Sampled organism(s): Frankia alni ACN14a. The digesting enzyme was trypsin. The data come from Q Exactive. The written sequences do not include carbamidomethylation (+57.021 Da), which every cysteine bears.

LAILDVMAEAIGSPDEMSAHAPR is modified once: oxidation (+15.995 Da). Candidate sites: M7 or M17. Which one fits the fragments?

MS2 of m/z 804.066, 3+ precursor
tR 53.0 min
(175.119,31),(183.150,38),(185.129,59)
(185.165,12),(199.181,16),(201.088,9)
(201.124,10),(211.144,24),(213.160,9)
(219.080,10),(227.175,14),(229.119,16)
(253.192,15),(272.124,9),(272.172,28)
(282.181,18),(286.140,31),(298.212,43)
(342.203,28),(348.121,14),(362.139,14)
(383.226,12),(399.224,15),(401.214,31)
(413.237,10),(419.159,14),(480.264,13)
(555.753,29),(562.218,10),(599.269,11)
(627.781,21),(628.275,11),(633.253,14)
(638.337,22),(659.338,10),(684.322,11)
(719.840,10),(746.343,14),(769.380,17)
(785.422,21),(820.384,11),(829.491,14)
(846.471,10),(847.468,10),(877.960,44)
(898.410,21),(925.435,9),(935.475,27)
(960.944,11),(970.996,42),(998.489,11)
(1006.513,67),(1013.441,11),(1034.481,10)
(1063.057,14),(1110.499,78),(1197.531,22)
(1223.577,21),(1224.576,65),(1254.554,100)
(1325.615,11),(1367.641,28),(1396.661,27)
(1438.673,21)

With the modification on M7 there is a fit to y10^2+ at 555.753, y10 at 1110.499 and y12 at 1254.554; with it on M17 there is not. The modification is on M7: LAILDVM[+15.9949]AEAIGSPDEMSAHAPR.

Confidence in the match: 0.99
Peak identities:
175.12,y1
185.13,b2
199.18,int. IL-CO
201.09,int. AE
201.12,int. LD-CO
219.08,int. M[+15.9949]A
227.18,int. IL
229.12,int. LD
272.12,int. AEA
272.17,y2
298.21,b3
342.20,int. ILD
348.12,int. M[+15.9949]AE
362.14,int. DVM[+15.9949]
413.24,int. AILD
419.16,int. M[+15.9949]AEA
480.26,y4
555.75,y10^2+
599.27,y11^2+
627.78,y12^2+
638.34,y6
684.32,y13^2+
719.84,y14^2+
769.38,y7
1013.44,y9
1034.48,b20^2+
1110.50,y10
1197.53,y11
1254.55,y12
1367.64,y13
1438.67,y14